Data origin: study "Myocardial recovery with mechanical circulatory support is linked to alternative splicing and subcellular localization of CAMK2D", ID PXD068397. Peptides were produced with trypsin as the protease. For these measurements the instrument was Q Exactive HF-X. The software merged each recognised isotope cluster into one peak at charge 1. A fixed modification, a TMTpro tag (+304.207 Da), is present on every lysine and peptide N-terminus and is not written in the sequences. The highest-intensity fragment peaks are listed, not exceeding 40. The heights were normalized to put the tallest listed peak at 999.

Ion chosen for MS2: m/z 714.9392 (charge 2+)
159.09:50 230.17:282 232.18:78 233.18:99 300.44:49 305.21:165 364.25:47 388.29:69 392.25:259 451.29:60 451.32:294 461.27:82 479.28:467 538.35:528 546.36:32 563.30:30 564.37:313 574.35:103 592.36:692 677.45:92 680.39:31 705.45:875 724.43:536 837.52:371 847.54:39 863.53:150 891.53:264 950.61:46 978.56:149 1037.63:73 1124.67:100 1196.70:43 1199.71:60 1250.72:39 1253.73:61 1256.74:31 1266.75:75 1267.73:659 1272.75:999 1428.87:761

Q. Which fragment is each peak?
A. Imm-W (159.09); intact tag (305.21); a1 (364.25); b1 (392.25); a2 (451.29); y1 (451.32); b2-H2O (461.27); b2 (479.28); y2 (538.35); a3 (564.37); b3-H2O (574.35); b3 (592.36); a4 (677.45); b4 (705.45); y3 (724.43); y4 (837.52); a5 (863.53); b5 (891.53); b6 (978.56); y6 (1037.63); precursor (1428.87)

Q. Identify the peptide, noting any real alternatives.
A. SSILWSK, probability 0.99

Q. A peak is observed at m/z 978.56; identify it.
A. m/z: 978.56 | Ion: b6 | Description: the first 6 residues (SSILWS), charge 1+

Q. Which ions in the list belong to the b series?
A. b1, b2, b3, b4, b5 and b6.

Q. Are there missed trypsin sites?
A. No site was missed.

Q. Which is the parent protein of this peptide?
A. Titin (TTN, Q8WZ42), residues 26556 to 26562.